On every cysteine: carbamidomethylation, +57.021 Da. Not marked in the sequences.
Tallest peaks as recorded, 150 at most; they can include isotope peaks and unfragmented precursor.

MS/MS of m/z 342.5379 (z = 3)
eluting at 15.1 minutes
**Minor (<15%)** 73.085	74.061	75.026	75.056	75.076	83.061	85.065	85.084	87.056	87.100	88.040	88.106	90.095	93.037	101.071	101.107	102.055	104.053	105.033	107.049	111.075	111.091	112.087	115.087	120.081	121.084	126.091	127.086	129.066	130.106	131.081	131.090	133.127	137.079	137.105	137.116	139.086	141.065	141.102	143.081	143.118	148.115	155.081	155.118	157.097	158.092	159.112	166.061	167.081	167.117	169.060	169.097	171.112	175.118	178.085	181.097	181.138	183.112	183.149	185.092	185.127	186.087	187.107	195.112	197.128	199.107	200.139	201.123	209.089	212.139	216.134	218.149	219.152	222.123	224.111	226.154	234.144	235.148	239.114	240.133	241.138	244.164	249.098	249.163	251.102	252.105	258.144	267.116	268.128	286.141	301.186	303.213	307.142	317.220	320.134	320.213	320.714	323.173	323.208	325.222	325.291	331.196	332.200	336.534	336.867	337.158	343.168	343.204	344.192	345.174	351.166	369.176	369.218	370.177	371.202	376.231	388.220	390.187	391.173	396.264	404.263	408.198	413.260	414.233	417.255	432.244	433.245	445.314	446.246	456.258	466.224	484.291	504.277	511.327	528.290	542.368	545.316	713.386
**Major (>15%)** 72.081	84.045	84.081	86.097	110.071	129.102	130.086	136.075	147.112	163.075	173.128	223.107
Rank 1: EKEPPKVAK
Assignment confidence: confident, 99%
Mods: none | Molecular formula: C46H80N12O14 | Mass error: +0.2 ppm | Order not fixed by the main ion series: E1-K2
Peak annotations: [(129.102, "y1-H2O"), (84.081, "immonium K-NH3"), (72.081, "immonium V"), (84.045, "immonium E-H2O"), (147.112, "y1"), (130.086, "y1-NH3"), (102.055, "a1"), (240.133, "b2-H2O"), (218.149, "y2"), (369.176, "b3-H2O"), (317.220, "y3"), (130.106, "y1-H2O isotope"), (85.084, "immonium K-NH3 isotope"), (74.061, "y1++"), (542.368, "y5"), (466.224, "b4-H2O"), (101.107, "immonium K"), (201.123, "y2-NH3"), (336.534, "parent-H2O+++"), (185.092, "b3-H2O++"), (336.867, "parent-H2O+++ isotope"), (73.085, "immonium V isotope"), (320.213, "y6++"), (200.139, "y2-H2O"), (148.115, "y1 isotope"), (320.714, "y6++ isotope"), (219.152, "y2 isotope"), (445.314, "y4"), (258.144, "b2"), (159.112, "y3++"), (370.177, "b3-H2O isotope"), (131.090, "y1-NH3 isotope"), (241.138, "b2-H2O isotope")]

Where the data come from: The sample analysed here came from Homo sapiens. The study measures proteins newly made in response to brain-derived neurotrophic factor by combining azidohomoalanine labelling and click-chemistry enrichment (BONCAT) with SILAC (BONLAC). These runs are HEK cell experiments, analysed as BONCAT-enriched and whole-lysate samples in forward and reverse (label swap) SILAC setups, each fractionated by HILIC. The sample: material: cultured cells; fraction: HILIC fraction 13. Enzymatic digestion was performed using trypsin. The fragments were produced by HCD.